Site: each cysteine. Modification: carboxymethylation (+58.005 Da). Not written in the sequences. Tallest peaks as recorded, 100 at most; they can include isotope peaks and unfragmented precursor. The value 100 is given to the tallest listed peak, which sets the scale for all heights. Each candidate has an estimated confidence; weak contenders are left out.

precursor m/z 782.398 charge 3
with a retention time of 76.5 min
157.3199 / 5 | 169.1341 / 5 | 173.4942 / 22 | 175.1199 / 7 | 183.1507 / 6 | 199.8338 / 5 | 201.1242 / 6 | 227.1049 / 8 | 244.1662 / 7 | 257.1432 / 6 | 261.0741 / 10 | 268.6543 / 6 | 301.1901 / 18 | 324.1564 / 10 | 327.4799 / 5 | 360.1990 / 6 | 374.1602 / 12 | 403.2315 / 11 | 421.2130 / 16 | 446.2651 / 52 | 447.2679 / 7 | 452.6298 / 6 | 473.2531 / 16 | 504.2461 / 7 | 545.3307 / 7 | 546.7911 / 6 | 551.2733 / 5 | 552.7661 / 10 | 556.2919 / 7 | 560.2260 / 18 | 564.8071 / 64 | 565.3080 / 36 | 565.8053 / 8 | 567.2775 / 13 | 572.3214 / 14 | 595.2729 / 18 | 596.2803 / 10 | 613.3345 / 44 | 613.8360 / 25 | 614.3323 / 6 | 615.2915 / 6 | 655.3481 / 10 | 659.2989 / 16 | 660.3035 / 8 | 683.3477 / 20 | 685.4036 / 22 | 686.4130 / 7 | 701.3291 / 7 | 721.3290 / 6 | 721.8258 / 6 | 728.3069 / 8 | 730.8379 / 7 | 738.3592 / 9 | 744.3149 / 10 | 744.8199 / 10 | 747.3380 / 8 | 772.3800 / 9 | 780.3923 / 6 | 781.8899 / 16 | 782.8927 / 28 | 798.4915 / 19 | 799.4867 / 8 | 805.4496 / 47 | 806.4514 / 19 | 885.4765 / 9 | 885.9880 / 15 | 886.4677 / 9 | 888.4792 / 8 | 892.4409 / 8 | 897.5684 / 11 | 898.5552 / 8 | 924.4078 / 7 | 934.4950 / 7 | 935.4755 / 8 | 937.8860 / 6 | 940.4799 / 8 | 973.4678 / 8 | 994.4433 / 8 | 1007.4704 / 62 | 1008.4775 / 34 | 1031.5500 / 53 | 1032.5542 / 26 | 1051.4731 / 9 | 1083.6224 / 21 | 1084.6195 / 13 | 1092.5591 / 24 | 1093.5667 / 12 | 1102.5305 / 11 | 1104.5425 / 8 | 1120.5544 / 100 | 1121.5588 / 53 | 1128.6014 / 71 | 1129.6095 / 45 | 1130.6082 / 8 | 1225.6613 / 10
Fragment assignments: 201.1242 (int(IS)), 227.1049 (int(PE)), 324.1564 (int(PPE)), 403.2315 (y7²⁺), 421.2130 (int(PPPE)), 446.2651 (y4), 447.2679 (y4 13C), 504.2461 (b8²⁺), 545.3307 (y5), 556.2919 (y10-NH3²⁺), 564.8071 (y10²⁺), 565.3080 (y10²⁺ 13C), 565.8053 (y10²⁺ 13C2), 567.2775 (a4), 595.2729 (b4), 596.2803 (b4 13C), 613.3345 (y11²⁺), 613.8360 (y11²⁺ 13C), 614.3323 (y11²⁺ 13C2), 683.3477 (int(PPEPYV)), 805.4496 (y7), 806.4514 (y7 13C), 892.4409 (b7), 934.4950 (y8), 1007.4704 (b8), 1008.4775 (b8 13C), 1031.5500 (y9), 1032.5542 (y9 13C), 1092.5591 (a9), 1093.5667 (a9 13C), 1102.5305 (b9-H2O), 1120.5544 (b9), 1121.5588 (b9 13C), 1128.6014 (y10), 1129.6095 (y10 13C), 1130.6082 (y10 13C2), 1225.6613 (y11)
Candidate sequences:
* FYFHPISDLPPPEPYVPTTK - 99%
Modified residues: none | Molecular formula: C115H161N23O30 | Theoretical neutral mass: 2344.1780 Da | Matched intensity: 63% | Taxon: Mus musculus | Residues whose order the peaks leave open: F1-H4, P5-S7, P14-Y15, P17-K20

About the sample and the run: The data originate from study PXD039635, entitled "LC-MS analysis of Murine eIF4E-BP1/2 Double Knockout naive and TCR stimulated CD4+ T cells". Origin (species): Mus musculus. Sorted naive CD4+ T cells lysed in RIPA, run into a stacking gel band, reduced, alkylated, trypsin digested; nanoLC (C18, 3 h gradient) on Orbitrap Fusion, HCD. Recorded for this sample: material: CD4+ T cells. Digest: trypsin. Spectrometer: Orbitrap Fusion.